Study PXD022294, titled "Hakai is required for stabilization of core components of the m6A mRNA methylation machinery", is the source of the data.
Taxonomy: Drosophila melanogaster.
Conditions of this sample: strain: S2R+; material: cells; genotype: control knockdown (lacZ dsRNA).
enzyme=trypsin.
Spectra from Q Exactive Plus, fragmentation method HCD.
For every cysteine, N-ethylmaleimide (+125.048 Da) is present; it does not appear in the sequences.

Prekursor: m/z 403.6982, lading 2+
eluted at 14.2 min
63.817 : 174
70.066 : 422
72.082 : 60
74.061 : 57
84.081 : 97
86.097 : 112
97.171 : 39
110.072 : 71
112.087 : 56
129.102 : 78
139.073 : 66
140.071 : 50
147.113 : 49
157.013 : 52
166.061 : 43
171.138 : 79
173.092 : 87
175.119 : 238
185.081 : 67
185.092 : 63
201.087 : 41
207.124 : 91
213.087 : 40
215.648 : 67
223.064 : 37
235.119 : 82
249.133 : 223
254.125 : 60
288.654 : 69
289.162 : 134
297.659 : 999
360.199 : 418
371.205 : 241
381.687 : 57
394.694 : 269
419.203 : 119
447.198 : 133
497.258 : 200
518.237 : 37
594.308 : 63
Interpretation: [Gln->pyro-Glu]-QTPHANR, very high
Modified residues: cyclisation to pyroglutamate on the N-terminus | Molecular formula: C33H51N13O11 | Theoretical neutral mass: 805.3831 Da | Precursor error: -1.6 ppm | Bonds covered: 5 of 6 | Precursor neutral mass: 805.382 Da | Residues the ladder does not order: Q1-T2
Fragment assignments:
* 70.066 = immonium P
* 74.061 = immonium T
* 110.072 = immonium H
* 112.087 = immonium R-NH3
* 175.119 = y1
* 185.092 = a2
* 207.124 = int(PH-CO)
* 213.087 = b2
* 235.119 = int(PH)
* 249.133 = y4(2+)
* 289.162 = y2
* 297.659 = y5(2+)
* 360.199 = y3
* 394.694 = parent-H2O(2+)
* 419.203 = a4
* 447.198 = b4
* 497.258 = y4
* 518.237 = b5
* 594.308 = y5